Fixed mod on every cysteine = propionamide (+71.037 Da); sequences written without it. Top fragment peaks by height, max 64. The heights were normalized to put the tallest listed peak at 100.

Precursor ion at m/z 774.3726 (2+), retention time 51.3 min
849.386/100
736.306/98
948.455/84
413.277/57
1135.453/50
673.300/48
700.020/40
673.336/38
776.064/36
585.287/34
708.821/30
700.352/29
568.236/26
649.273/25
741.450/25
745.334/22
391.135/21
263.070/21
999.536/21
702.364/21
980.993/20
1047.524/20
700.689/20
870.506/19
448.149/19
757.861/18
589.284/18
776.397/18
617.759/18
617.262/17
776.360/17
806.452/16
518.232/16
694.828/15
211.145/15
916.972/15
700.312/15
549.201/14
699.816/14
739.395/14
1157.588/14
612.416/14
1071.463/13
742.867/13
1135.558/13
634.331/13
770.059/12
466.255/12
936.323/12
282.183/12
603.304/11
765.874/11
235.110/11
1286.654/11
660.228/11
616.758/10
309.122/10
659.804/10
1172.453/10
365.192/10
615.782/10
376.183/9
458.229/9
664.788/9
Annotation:
413.277 → y4
612.416 → y6 +KA
741.450 → y7 +E
870.506 → y8 +E
999.536 → y9 +E
1157.588 → y11 +GT
263.070 → b2 +DM(+15.99)
391.135 → b3 +Q
448.149 → b4 +G
549.201 → b5 +T
936.323 → b8 +EEE
1135.453 → b10 +KA
568.236 → b10^2
616.758 → b11^2 +P
673.300 → b12^2 +L
708.821 → b13^2 +A
634.331 → y12-H2O^2
660.228 → b6-H2O
1071.463 → b10-CH4SO
664.788 → b12-NH3^2
699.816 → b13-H2O^2
700.312 → b13-NH3^2
282.183 → internal-APL
Call: DM(+15.99)QGTEEEKAPLAL
Match probability: 99%
Formula: C64H106N16O26S
Share of listed intensity explained: 34%
Bonds covered: 11 of 13
Source protein: Microtubule-associated protein 2 (MAP2, P11137)
Taxon: Homo sapiens
Precursor neutral mass: 1546.731 Da
Specificity: one end was not made by the enzyme
Residues the ladder does not order: D1-M2, K9-A10

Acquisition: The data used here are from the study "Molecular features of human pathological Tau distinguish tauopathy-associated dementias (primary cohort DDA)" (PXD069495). Sample organism: Homo sapiens. Experimental condition: material: cerebral cortex; clinical group: chronic traumatic encephalopathy; extract: sarkosyl-insoluble fraction. Proteolysis was carried out with trypsin. Data were collected on timsTOF Pro.